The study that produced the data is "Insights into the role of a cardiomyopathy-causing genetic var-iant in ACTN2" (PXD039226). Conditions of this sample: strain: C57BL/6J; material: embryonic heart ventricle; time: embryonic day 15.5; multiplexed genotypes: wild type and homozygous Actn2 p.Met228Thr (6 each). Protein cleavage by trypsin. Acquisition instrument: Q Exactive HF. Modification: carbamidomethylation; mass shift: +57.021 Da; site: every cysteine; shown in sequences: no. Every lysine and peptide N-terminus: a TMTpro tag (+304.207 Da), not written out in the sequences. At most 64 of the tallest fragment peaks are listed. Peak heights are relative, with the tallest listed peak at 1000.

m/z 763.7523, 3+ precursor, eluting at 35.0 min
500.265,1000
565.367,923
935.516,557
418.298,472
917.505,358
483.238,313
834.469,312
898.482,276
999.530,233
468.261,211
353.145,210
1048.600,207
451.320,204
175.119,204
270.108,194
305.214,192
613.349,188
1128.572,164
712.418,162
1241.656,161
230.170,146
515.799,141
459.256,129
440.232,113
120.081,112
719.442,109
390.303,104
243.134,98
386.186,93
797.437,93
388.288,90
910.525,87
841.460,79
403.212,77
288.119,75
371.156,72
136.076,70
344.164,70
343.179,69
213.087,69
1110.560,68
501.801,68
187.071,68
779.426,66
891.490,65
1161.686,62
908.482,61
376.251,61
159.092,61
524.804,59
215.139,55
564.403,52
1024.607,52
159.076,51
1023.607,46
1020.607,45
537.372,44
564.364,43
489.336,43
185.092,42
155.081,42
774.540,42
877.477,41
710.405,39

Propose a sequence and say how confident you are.
IFPGDTILETGEVIPPMR
Match probability: 99%
Close rivals: none close

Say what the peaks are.
- 120.081: imm. F
- 155.081: int. PG
- 159.076: int. TG
- 175.119: y1
- 187.071: int. GE
- 215.139: int. TI
- 243.134: int. LE
- 270.108: int. PGD
- 288.119: int. ETG
- 305.214: whole tag
- 371.156: int. PGDT
- 386.186: y3-17
- 390.303: a1
- 403.212: y3
- 418.298: b1
- 483.238: y4-17
- 500.265: y4
- 537.372: a2
- 565.367: b2
- 613.349: y5
- 712.418: y6
- 719.442: b4
- 834.469: b5
- 841.460: y7
- 898.482: y8
- 917.505: b6-18
- 935.516: b6
- 999.530: y9
- 1020.607: a7
- 1048.600: b7
- 1110.560: y10-18
- 1128.572: y10
- 1161.686: b8
- 1241.656: y11

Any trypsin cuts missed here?
No.

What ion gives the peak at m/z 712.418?
You are looking at y6 at m/z 712.418, which corresponds to the last 6 residues (VIPPMR), charge 1+.

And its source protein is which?
NADH dehydrogenase [ubiquinone] 1 beta subcomplex subunit 6 (Ndufb6, Q3UIU2), residues 104 to 121.

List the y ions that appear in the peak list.
y1, y3, y4, y5, y6, y7, y8, y9, y10 and y11.